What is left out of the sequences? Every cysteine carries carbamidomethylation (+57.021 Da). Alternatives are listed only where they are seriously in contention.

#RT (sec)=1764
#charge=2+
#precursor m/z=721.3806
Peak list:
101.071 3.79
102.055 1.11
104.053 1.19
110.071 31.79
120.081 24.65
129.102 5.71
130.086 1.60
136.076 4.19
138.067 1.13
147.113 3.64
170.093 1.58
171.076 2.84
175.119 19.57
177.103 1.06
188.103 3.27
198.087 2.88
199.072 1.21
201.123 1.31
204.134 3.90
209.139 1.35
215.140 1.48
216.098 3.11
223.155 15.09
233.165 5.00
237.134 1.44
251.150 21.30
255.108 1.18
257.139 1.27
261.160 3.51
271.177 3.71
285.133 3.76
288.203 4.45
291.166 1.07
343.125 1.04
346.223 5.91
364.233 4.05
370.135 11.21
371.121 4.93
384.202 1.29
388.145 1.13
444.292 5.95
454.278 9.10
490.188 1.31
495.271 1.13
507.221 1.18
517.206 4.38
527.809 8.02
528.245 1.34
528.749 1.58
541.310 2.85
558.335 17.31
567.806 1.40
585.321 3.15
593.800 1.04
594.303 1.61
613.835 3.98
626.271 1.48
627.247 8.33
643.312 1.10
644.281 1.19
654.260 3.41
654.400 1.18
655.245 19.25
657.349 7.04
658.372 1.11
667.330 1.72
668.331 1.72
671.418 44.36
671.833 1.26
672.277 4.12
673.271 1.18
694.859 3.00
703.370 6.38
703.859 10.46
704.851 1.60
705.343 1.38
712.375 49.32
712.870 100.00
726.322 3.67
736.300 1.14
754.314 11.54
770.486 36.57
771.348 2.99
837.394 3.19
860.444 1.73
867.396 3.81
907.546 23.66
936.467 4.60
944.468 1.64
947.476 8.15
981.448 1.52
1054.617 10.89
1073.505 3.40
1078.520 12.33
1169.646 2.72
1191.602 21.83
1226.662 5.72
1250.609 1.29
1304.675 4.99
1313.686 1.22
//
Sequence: QSGDFHVINGVLR
Probability correct: 0.99
Next best: none
Mods: none
Molecular formula: C63H100N20O19
Theoretical neutral mass: 1440.7474 Da
Precursor error: -0.5 ppm
Share of listed intensity explained: 72%
Source protein: Exportin-2 (CSE1L, P55060)
Position in protein: 139-151
Order not fixed by the main ion series: none
Annotation:
| m/z | ion |
|---|---|
| 712.870 | parent-NH3(2+) |
| 712.375 | parent-H2O(2+) |
| 671.418 | y6 |
| 770.486 | y7 |
| 110.071 | H immonium |
| 120.081 | F immonium |
| 907.546 | y8 |
| 175.119 | y1 |
| 655.245 | b6-NH3 |
| 558.335 | y5 |
| 754.314 | b7-NH3 |
| 370.135 | b4-H2O |
| 1054.617 | y9 |
| 454.278 | y8(2+) |
| 527.809 | y9(2+) |
| 657.349 | y12(2+) |
| 444.292 | y4 |
| 1226.662 | y11 |
| 371.121 | b4-NH3 |
| 288.203 | y2 |
| 517.206 | b5-H2O |
| 672.277 | b6 |
| 613.835 | y11(2+) |
| 867.396 | b8-NH3 |
| 101.071 | a1 |
| 285.133 | int FH |
| 271.177 | y2-NH3 |
| 654.260 | b6-H2O |
| 188.103 | a2 |
| 585.321 | y10(2+) |
| 216.098 | b2 |
| 771.348 | b7 |
| 198.087 | b2-H2O |
| 541.310 | y5-NH3 |
| 1169.646 | y10 |
| 528.749 | b10(2+) isotope |
| 981.448 | b9-NH3 |
| 237.134 | int HV |
| 209.139 | int HV-CO |
| 528.245 | b10(2+) |
| 384.202 | int FHV |
| 1250.609 | b12-NH3 |
| 257.139 | int FH-CO |
| 1313.686 | y12 |
| 199.072 | b2-NH3 |
| 644.281 | a6 |
| 654.400 | y6-NH3 |
| 255.108 | b3-H2O |
| 388.145 | b4 |

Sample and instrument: The sample analysed here came from Homo sapiens. Fragmented by HCD.